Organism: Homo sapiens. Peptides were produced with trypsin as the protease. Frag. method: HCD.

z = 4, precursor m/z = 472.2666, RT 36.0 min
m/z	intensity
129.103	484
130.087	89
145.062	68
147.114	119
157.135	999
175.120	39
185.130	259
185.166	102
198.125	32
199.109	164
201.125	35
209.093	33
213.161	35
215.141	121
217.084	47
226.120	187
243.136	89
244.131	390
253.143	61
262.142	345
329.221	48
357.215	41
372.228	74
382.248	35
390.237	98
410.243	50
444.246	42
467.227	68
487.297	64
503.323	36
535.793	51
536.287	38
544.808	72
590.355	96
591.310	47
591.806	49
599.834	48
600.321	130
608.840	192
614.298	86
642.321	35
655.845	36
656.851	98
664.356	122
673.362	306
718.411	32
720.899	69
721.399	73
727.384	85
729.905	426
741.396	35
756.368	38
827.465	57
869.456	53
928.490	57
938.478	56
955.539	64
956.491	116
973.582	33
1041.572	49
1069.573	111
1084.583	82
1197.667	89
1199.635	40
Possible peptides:
  ALSGVLEQDRVQSLKDK	0.99
Modifications: none; Chemical formula: C80H140N24O28; Error: +5.5 ppm; Share of listed intensity explained: 74%; Protein: HBS1-like protein (HBS1L, Q9Y450); Location: 115-131; Protein's organism: Homo sapiens; Precursor neutral mass: 1885.037 Da; Order not shown by the fragments: A1-L2, S3-V5
Annotated peaks:
- y1, 147.11
- y2, 262.14
- y3, 390.24
- y4, 503.32
- y5, 590.36
- y6, 718.41
- y8, 973.58
- y8^2, 487.30
- y9^2, 544.81
- y10^2, 608.84
- y11^2, 673.36
- y12^2, 729.91
- b2, 185.13
- b10, 1069.57
- y1-H2O, 129.10
- y1-NH3, 130.09
- y2-H2O, 244.13
- y3-H2O, 372.23
- y10-H2O^2, 599.83
- y10-NH3^2, 600.32
- y11-H2O^2, 664.36
- y12-H2O^2, 720.90
- b5-H2O, 410.24
- a2, 157.14
- a10, 1041.57
- int(SG), 145.06
- int(VL-CO), 185.17
- int(LS), 201.13
- int(VL), 213.16
- int(LE-CO), 215.14
- int(LE), 243.14
- int(SLK), 329.22
- int(LKD), 357.22
- int(SLKD), 444.25
- y12-H2O^2 13C, 721.40